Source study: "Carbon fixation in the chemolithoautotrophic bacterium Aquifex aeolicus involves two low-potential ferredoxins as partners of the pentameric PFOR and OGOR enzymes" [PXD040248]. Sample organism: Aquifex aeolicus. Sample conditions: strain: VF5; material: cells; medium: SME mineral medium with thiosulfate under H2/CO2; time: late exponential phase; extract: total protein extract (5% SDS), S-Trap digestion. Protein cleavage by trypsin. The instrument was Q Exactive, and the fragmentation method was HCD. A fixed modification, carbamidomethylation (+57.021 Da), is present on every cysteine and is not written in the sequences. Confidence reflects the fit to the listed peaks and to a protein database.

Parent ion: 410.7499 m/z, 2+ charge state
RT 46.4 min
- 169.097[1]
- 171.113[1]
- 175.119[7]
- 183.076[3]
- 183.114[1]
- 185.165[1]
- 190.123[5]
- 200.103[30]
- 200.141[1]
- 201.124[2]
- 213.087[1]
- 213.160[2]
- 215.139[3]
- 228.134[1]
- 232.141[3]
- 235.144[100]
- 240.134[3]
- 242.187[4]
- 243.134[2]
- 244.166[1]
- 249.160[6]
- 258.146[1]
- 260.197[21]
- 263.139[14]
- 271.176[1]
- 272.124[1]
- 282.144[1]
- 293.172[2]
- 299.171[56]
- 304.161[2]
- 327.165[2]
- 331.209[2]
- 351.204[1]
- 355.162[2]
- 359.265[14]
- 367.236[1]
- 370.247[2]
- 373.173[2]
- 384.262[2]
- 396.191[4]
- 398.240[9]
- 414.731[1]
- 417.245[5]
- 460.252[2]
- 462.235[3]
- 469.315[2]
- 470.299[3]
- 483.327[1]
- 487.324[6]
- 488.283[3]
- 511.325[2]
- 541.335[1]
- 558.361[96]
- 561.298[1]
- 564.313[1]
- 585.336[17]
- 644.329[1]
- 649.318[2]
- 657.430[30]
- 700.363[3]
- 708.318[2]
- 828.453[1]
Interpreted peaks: 171.113 (VA internal); 185.165 (VI-CO internal); 200.103 (AQ internal); 200.141 (QV-CO internal); 213.160 (VI internal); 228.134 (QV internal); 235.144 (a2); 242.187 (y2-H2O); 244.166 (y4^2); 260.197 (y2); 263.139 (b2); 299.171 (VAQ internal); 359.265 (y3); 398.240 (VAQV internal); 462.235 (b4); 469.315 (y4-H2O); 470.299 (y4-NH3); 487.324 (y4); 541.335 (y5-NH3); 558.361 (y5); 561.298 (b5); 657.430 (y6)
ID: YVAQVIK (prob. 98%)
Formula: C39H65N9O10
Calculated monoisotopic mass: 819.4854 Da
Share of listed intensity explained: 79%
Protein: Ferredoxin oxidoreductase 1 subunit ForD (forD1, O67251)
Peptide ends: one end was not made by the enzyme
Order not fixed by the main ion series: I6-K7